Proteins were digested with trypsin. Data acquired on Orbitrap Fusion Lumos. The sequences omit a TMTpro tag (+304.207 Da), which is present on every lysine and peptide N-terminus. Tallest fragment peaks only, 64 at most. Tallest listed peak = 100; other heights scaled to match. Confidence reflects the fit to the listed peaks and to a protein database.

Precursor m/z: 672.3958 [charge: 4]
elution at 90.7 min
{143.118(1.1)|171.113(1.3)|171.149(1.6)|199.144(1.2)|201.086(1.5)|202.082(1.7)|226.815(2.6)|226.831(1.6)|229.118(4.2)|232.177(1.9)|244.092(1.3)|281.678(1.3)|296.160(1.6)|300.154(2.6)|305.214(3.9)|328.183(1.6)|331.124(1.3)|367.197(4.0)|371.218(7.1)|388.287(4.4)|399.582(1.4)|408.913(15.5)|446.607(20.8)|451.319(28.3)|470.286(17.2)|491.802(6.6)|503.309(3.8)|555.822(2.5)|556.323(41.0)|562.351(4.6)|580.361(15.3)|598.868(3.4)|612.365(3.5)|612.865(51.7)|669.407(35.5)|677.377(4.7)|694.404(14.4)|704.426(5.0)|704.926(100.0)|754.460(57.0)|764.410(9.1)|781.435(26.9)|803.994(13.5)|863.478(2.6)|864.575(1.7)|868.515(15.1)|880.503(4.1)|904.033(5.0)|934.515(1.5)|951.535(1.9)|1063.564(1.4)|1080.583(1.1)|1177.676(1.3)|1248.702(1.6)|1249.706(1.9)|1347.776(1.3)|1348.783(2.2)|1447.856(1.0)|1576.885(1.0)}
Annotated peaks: y(1) = 451.319, y(2) = 580.361, y(3) = 694.404, y(4) = 781.435, y(5) = 880.503, y(6) = 951.535, y(7) = 1080.583, b(3)^2+ = 491.802, b(4)^2+ = 556.323, b(5)^2+ = 612.865, b(6)^2+ = 669.407, b(7)^2+ = 704.926, b(8)^2+ = 754.460, b(9)^2+ = 803.994, b(10)^2+ = 868.515, b(11)^2+ = 904.033, y(2)-H2O = 562.351, y(2)-H2O^2+ = 281.678, y(3)-NH3 = 677.377, y(4)-NH3 = 764.410, y(5)-NH3 = 863.478, y(6)-NH3 = 934.515, y(7)-NH3 = 1063.564, AV-CO internal = 143.118, AV internal = 171.113, VV-CO internal = 171.149, VV internal = 199.144, EA internal = 201.086, SN internal = 202.082, VE internal = 229.118, NE internal = 244.092, VEA internal = 300.154, VVE internal = 328.183, SNE internal = 331.124, cleaved tag = 305.214
Likeliest peptide: MNKEILAVVEAVSNEK (near certain, 99%)
Modifications: only the fixed ones; Calculated mass: 2685.5557 Da; Error: -0.6 ppm; Bonds covered: 13 of 15; Residues whose order the peaks leave open: M1-K3